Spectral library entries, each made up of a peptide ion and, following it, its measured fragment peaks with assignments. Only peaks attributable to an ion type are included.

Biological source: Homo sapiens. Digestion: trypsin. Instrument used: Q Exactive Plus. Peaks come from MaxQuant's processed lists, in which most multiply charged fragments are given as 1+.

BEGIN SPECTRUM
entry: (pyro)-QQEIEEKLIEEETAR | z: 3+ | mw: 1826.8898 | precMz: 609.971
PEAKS
102.0556 | 44 "imm(E)"
175.1193 | 37 "y1"
215.1392 | 16 "internal EI-CO"
240.0985 | 54 "b2"
243.1337 | 16 "internal EI"
347.2019 | 23 "y3"
369.1411 | 64 "b3"
476.2466 | 18 "y4"
536.2831 | 73 "y9-NH3++"
605.2883 | 49 "y5"
730.3784 | 17 "y12++"
734.3301 | 100 "y6"
847.4144 | 42 "y7"
960.5037 | 23 "y8"
981.4923 | 46 "b8"
1088.6006 | 17 "y9"
1328.6658 | 72 "y11-H2O"
1346.6791 | 33 "y11"
END SPECTRUM
Confidence in the match: 0.99

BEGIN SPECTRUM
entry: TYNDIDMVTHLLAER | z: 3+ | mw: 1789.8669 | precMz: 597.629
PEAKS
136.0758 | 10 "imm(Y)"
230.0772 | 6 "internal ND"
237.1236 | 100 "a2"
265.1181 | 13 "b2"
494.1905 | 3 "b4"
535.2975 | 8 "y9++"
592.8090 | 13 "y10++"
649.3535 | 5 "y11++"
738.4185 | 9 "y6"
755.3708 | 7 "y13-NH3++"
763.8860 | 25 "y13++"
764.3932 | 27 "y13++ isotope"
839.4676 | 11 "y7"
845.4251 | 3 "y14++"
938.5451 | 7 "y8"
1184.5996 | 14 "y10"
1412.7075 | 7 "y12"
END SPECTRUM
Confidence in the match: 0.99

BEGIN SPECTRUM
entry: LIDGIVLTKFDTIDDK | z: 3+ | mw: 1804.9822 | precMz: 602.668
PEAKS
120.0812 | 11 "imm(F)"
129.1025 | 8 "y1-H2O"
147.1132 | 4 "y1"
199.1805 | 56 "a2"
227.1750 | 12 "b2"
262.1403 | 9 "y2"
286.1386 | 16 "internal IDG"
541.7695 | 2 "y9++"
647.8400 | 6 "y11++"
732.9031 | 9 "y13++"
853.3921 | 3 "y7"
981.4885 | 4 "y8"
1082.5156 | 10 "y9"
1195.6136 | 3 "y10"
1579.8240 | 100 "y14"
1692.8879 | 17 "y15"
END SPECTRUM
Confidence in the match: 0.99

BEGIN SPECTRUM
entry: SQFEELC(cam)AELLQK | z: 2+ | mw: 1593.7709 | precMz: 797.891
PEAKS
120.0809 | 17 "imm(F)"
129.1025 | 13 "y1-H2O"
147.1127 | 14 "y1"
199.0713 | 9 "b2-NH3"
216.0978 | 100 "b2"
249.1226 | 8 "internal FE-CO"
257.1618 | 6 "y2-H2O"
258.1442 | 10 "y2-NH3"
275.1709 | 12 "y2"
277.1180 | 15 "internal FE"
363.1660 | 20 "b3"
388.2558 | 17 "y3"
406.1614 | 14 "internal FEE"
474.2025 | 7 "b4-H2O"
492.2068 | 9 "b4"
501.3382 | 15 "y4"
603.2385 | 7 "b5-H2O"
621.2484 | 7 "b5"
630.3779 | 11 "y5"
701.4200 | 22 "y6"
861.4479 | 57 "y7"
974.5369 | 36 "y8"
1103.5756 | 39 "y9"
1232.6165 | 45 "y10"
1379.6876 | 70 "y11"
END SPECTRUM
Confidence in the match: 0.99

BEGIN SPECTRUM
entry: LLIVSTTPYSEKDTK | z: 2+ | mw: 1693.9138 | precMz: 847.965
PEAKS
129.1027 | 7 "y1-H2O"
147.1131 | 4 "y1"
185.1647 | 7 "internal IV-CO"
199.1802 | 23 "a2"
213.1602 | 6 "internal IV"
227.1752 | 79 "b2"
248.1607 | 22 "y2"
326.2455 | 2 "internal LIV"
340.2594 | 59 "b3"
411.3341 | 5 "a4"
439.3290 | 14 "b4"
491.2841 | 3 "y4"
534.7717 | 3 "y9++"
707.3555 | 4 "y6"
710.4484 | 3 "b7-H2O"
949.4694 | 2 "y8-H2O"
967.4731 | 74 "y8"
1068.5250 | 29 "y9"
1169.5658 | 26 "y10"
1256.6006 | 100 "y11"
1355.6683 | 80 "y12"
1447.7743 | 10 "b13"
1468.7498 | 45 "y13"
1581.8322 | 5 "y14"
END SPECTRUM
Confidence in the match: 0.99